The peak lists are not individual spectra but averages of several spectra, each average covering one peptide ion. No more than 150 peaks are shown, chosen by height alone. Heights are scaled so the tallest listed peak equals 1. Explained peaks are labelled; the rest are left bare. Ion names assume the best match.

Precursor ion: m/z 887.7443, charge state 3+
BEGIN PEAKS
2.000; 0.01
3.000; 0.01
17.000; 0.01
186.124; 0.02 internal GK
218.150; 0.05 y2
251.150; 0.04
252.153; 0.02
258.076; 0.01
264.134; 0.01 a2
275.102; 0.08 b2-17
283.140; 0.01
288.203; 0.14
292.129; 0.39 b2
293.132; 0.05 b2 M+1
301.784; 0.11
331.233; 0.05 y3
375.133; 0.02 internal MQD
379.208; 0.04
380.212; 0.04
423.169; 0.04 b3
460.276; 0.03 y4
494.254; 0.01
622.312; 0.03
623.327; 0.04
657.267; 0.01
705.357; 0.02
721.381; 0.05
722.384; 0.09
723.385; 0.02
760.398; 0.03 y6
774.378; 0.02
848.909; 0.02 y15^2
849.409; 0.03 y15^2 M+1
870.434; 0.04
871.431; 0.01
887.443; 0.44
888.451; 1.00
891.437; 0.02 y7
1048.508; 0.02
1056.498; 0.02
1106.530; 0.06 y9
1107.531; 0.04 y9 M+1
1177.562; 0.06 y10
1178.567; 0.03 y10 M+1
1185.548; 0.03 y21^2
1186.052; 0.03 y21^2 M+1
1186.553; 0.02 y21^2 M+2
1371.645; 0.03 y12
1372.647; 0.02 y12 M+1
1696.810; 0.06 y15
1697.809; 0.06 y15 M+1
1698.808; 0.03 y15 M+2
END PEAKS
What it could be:
- YQMQDNGKPVEGHASQMHYELAK - 99%
Bonds covered: 11 of 22; Residues the ladder does not order: Y1-Q2, Q4-K8, P9-E11, G12-H13, S15-Q16, H18-Y19, A22-K23

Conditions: Sampled organism(s): Escherichia coli. Peptide fragmentation: HCD.